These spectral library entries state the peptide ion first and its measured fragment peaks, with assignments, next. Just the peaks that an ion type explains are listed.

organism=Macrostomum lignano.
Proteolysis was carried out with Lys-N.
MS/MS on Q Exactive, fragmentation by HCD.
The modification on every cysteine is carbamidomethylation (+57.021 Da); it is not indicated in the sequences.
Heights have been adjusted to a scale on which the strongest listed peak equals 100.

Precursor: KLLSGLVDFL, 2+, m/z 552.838
(973.5727, 4) [b9]
(945.5778, 2) [a9]
(826.5049, 31) [b8]
(808.4944, 2) [b8-H2O]
(798.5092, 1) [a8]
(711.4777, 8) [b7]
(693.4658, 1) [b7-H2O]
(683.4828, 2) [a7]
(612.4089, 18) [b6]
(594.3981, 2) [b6-H2O]
(584.4142, 4) [a6]
(499.3253, 4) [b5]
(442.3026, 4) [b4]
(424.2922, 2) [b4-H2O]
(385.2083, 1) [internal-GLVD]
(371.2292, 4) [internal-LLSG]
(357.2137, 4) [internal-SGLV]
(355.2709, 7) [b3]
(338.2434, 1) [b3-NH3]
(337.2598, 4) [b3-H2O]
(327.2757, 1) [a3]
(279.1708, 14) [y2]
(263.1031, 7) [internal-DF]
(258.1453, 6) [internal-LSG]
(242.1862, 1) [b2]
(235.1080, 21) [internal-DF-CO]
(224.1760, 1) [b2-H2O]
(215.1031, 5) [internal-VD]
(214.1920, 1) [a2]
(171.1130, 2) [internal-GL]
(132.1022, 23) [y1]
(120.0812, 100) [imm. F]
Certainty: 99%

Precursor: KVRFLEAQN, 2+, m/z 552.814
(972.5657, 28) [b8]
(944.5696, 16) [a8]
(844.5073, 46) [b7]
(816.5118, 31) [a7]
(773.4689, 65) [b6]
(756.4444, 13) [b6-NH3]
(745.4722, 12) [a6]
(644.4254, 20) [b5]
(616.4297, 15) [a5]
(544.3010, 16) [precursor-NH3++]
(486.7864, 16) [b8++]
(422.7567, 36) [b7++]
(387.2377, 16) [b6++]
(384.2725, 11) [b3]
(329.1459, 16) [internal-EAQ]
(315.1303, 13) [y3-NH3]
(311.1356, 46) [internal-EAQ-H2O]
(261.1206, 14) [y2]
(244.0933, 55) [y2-NH3]
(243.1095, 35) [y2-H2O]
(133.0611, 100) [y1]
(120.0813, 55) [imm. F]
(112.0875, 12) [imm. R-NH3]
(102.0556, 41) [imm. E]
(101.0717, 79) [imm. Q]
Certainty: 99%

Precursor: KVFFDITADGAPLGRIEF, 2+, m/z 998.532
(1867.9728, 6) [y17]
(1768.8932, 30) [y16]
(1621.8250, 27) [y15]
(1474.7552, 37) [y14]
(1359.7284, 40) [y13]
(1246.6445, 77) [y12]
(1165.5919, 8) [b11]
(1145.5966, 42) [y11]
(1074.5593, 36) [y10]
(1037.5288, 11) [b9]
(989.5298, 4) [precursor-H2O++]
(959.5325, 100) [y9]
(922.5025, 5) [b8]
(915.9937, 6) [b17++]
(902.5115, 10) [y8]
(851.4684, 8) [b7]
(831.4739, 59) [y7]
(814.4470, 7) [y7-NH3]
(794.9290, 5) [b15++]
(750.4208, 17) [b6]
(722.4246, 12) [a6]
(637.3353, 29) [b5]
(621.3366, 15) [y5]
(619.3235, 9) [b5-H2O]
(523.2579, 8) [internal-FFDI]
(522.3080, 13) [b4]
(509.2406, 6) [internal-VFFD]
(494.3127, 12) [a4]
(410.1715, 41) [internal-FFD]
(375.2393, 19) [b3]
(357.2296, 15) [b3-H2O]
(347.2447, 9) [a3]
(295.1442, 11) [internal-FF]
(277.1187, 5) [y2-H2O]
(267.1494, 14) [internal-FF-CO]
(263.1026, 5) [internal-FD]
(247.1443, 10) [internal-VF]
(244.0930, 7) [internal-ADG]
(235.1078, 6) [internal-FD-CO]
(229.1188, 4) [internal-DI]
(228.1711, 18) [b2]
(219.1496, 6) [internal-VF-CO]
(215.1398, 6) [internal-IT]
(211.1447, 13) [b2-NH3]
(210.1604, 12) [b2-H2O]
(201.1238, 9) [internal-DI-CO]
(200.1761, 11) [a2]
(120.0812, 43) [imm. F]
(101.1080, 11) [a1]
Certainty: 99%

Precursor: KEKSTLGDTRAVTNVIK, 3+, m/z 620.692
(866.4869, 5) [y16++]
(859.4546, 9) [b8]
(801.9608, 12) [y15++]
(800.9385, 13) [b15++]
(751.4041, 20) [b14++]
(742.8954, 4) [b14-NH3++]
(737.9171, 9) [y14++]
(615.0203, 4) [precursor-NH3+++]
(501.3098, 32) [y9++]
(386.2404, 3) [b3]
(260.1976, 13) [y2]
(258.1450, 6) [b2]
(240.1347, 19) [b2-H2O]
(147.1131, 27) [y1]
(130.0867, 18) [y1-NH3]
(129.1027, 100) [y1-H2O]
(102.0557, 7) [imm. E]
(101.1080, 3) [a1]
Certainty: 99%

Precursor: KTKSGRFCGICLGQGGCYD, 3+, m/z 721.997
(1135.6075, 3) [b10]
(934.4412, 10) [b17++]
(925.9312, 3) [b17-NH3++]
(854.4263, 14) [b16++]
(845.9167, 5) [b16-NH3++]
(845.4219, 3) [b16-H2O++]
(825.9152, 5) [b15++]
(817.4055, 2) [b15-NH3++]
(797.4050, 14) [b14++]
(733.3749, 12) [b13++]
(704.8649, 13) [b12++]
(648.3218, 9) [b11++]
(568.3075, 6) [b10++]
(457.1396, 3) [y3]
(331.1436, 3) [internal-CGI]
(324.1017, 4) [internal-CY]
(300.1310, 2) [internal-GQGG]
(297.1085, 30) [y2]
(296.1068, 9) [internal-CY-CO]
(275.0813, 10) [internal-GGC]
(274.1224, 3) [internal-IC]
(246.1275, 4) [internal-IC-CO]
(243.1093, 3) [internal-GQG]
(230.1503, 3) [b2]
(218.0599, 4) [internal-CG]
(213.1239, 3) [b2-NH3]
(212.1396, 2) [b2-H2O]
(186.0876, 5) [internal-GQ]
(171.1131, 2) [b3-NH3++]
(136.0760, 100) [imm. Y]
(133.0434, 24) [imm. C(cam)]
(120.0812, 3) [imm. F]
(115.0507, 3) [internal-GG]
(101.0716, 5) [imm. Q]
Certainty: 99%